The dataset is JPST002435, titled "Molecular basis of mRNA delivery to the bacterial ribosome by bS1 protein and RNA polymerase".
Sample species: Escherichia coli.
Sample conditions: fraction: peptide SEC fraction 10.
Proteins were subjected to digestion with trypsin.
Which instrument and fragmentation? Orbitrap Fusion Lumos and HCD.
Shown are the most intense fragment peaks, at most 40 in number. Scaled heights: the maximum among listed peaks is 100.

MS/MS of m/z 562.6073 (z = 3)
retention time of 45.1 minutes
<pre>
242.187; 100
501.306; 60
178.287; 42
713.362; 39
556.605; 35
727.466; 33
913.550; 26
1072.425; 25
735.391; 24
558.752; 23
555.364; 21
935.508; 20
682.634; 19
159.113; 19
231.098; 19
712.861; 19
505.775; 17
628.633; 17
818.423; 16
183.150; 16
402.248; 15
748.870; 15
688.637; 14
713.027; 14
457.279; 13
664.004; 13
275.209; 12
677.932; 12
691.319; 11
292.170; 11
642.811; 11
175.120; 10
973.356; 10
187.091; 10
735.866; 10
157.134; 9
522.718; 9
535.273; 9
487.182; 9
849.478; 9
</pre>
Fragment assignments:
501.31 y4
556.61 precursor-18(3+)
1072.43 b11
275.21 y2
642.81 y11(2+)
973.36 b10
735.87 y13(2+)
Sequence: SGASVGIDDM(ox)VIPEKK and an aluminium ion in place of three protons (+23.958 Da), position not fixed by the fragments (confidence 40%); anything else (confidence 60%)